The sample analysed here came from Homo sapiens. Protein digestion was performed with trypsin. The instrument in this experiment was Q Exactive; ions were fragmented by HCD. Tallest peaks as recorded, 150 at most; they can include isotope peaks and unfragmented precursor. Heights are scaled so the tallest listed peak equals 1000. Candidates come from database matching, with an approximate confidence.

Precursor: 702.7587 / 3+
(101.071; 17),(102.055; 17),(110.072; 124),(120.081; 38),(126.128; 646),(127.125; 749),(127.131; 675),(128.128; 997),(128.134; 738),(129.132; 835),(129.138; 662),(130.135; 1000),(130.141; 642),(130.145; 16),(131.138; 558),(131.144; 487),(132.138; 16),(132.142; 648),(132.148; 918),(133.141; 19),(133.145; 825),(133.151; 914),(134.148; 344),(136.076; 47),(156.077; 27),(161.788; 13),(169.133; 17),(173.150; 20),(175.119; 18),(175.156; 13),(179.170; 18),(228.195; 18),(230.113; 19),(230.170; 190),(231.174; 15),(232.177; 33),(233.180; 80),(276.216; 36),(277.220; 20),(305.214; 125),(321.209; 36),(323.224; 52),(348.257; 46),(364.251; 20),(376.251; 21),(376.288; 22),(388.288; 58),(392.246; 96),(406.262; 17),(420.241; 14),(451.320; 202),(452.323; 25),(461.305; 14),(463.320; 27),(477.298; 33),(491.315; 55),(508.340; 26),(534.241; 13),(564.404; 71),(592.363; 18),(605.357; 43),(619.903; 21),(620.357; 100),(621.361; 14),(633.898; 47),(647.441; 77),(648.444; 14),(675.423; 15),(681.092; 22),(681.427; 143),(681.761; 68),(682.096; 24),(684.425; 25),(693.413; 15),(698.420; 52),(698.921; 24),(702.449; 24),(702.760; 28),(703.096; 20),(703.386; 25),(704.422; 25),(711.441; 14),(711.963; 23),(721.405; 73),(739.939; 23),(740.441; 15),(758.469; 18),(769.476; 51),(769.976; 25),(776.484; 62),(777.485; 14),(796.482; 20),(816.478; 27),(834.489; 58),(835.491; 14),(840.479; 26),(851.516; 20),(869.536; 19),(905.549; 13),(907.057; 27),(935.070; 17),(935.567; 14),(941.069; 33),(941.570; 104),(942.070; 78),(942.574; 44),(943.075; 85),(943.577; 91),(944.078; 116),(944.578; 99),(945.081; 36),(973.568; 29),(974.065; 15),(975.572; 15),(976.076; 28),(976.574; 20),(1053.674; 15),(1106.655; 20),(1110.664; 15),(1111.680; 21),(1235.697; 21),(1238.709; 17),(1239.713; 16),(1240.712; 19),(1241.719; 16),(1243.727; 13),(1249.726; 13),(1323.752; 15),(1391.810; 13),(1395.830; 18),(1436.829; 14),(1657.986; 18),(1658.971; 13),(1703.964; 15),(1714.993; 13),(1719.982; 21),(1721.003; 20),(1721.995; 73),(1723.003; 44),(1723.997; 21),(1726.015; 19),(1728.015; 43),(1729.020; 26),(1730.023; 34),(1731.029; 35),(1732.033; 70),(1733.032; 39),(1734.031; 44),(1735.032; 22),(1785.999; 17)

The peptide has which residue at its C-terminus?
It is lysine (K).

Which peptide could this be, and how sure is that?
- [+304.2071]-SVETLK[+304.2071]EM[+15.9949]IK[+304.2071] [very strong]

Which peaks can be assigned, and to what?
130.135: tag reporter, 128.128: tag reporter, 132.148: tag reporter, 133.151: tag reporter, 129.132: tag reporter, 133.145: tag reporter, 127.125: tag reporter, 128.134: tag reporter, 127.131: tag reporter, 129.138: tag reporter, 132.142: tag reporter, 126.128: tag reporter, 130.141: tag reporter, 131.138: tag reporter, 131.144: tag reporter, 134.148: tag reporter, 451.320: y1, 681.427: precursor-CH4SO³⁺, 305.214: intact tag, 620.357: b3, 392.246: b1, 647.441: y3-CH4SO, 721.405: b4, 564.404: y2, 681.761: precursor-CH4SO³⁺+i, 776.484: y4-CH4SO, 834.489: b5, 491.315: b2, 698.420: b7²⁺, 633.898: b6²⁺, 702.760: precursor³⁺, 816.478: b5-H2O, 463.320: a2, 840.479: y4, 452.323: y1+i, 682.096: precursor-CH4SO³⁺+2i, 698.921: b7²⁺+i, 703.096: precursor³⁺+i, 364.251: a1, 133.141: tag reporter, 1395.830: b7, 592.363: a3, 102.055: imm. E, 130.145: tag reporter, 132.138: tag reporter, 693.413: a4, 621.361: b3+i, 777.485: y4-CH4SO+i, 835.491: b5+i, 648.444: y3-CH4SO+i, 711.441: y3

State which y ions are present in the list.
y1, y2, y3 and y4.

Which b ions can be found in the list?
b1, b2, b3, b4, b5, b6 and b7.

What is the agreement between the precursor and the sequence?
The calculated value is m/z 702.7602, and the resulting error is -2.1 ppm.